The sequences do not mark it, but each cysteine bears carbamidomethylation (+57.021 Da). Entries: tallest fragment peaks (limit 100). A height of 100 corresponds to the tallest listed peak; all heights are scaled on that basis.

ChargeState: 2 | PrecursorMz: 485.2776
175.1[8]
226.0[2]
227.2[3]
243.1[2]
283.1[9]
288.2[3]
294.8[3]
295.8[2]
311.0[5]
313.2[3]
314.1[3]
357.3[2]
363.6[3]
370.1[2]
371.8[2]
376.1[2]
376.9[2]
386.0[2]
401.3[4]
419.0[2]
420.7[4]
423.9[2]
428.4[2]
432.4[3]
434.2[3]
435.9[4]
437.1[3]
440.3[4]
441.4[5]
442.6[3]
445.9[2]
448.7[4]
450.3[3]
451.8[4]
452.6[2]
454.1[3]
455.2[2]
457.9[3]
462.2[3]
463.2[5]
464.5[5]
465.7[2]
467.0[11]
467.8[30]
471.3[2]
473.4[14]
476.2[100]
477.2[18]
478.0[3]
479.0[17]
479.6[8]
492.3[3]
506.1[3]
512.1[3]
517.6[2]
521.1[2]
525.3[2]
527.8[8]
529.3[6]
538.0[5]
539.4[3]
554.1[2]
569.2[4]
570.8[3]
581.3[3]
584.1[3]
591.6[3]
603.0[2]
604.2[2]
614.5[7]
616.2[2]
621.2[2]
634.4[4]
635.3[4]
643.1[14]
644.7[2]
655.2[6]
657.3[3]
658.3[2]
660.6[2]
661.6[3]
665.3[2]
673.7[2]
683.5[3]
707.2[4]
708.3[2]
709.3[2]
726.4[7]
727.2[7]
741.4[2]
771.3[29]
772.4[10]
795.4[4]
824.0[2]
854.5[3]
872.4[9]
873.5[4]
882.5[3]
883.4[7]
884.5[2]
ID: PTNQQLIR [very high, 99%]
Modified residues: none
Formula: C41H72N14O13
Intensity explained: 33%
Bond coverage: 7 of 7
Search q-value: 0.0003
Observed mass: 968.541 Da
Residues whose order the peaks leave open: none
Assigned peaks: 175.1 (y1), 288.2 (y2), 313.2 (b3), 401.3 (y3), 476.2 (parent-H2O²⁺), 529.3 (y4), 569.2 (b5), 771.3 (y6), 772.4 (y6 isotope), 795.4 (b7), 872.4 (y7), 873.5 (y7 isotope)

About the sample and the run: Biological source: Ceratopteris richardii. Recorded for this sample: run type: fraction series; material: frond extract; extract: native extract, size exclusion chromatography. The peptides result from digestion with trypsin. Recorded on Orbitrap Fusion. MS2 resolution: low (0.5 m/z tolerance).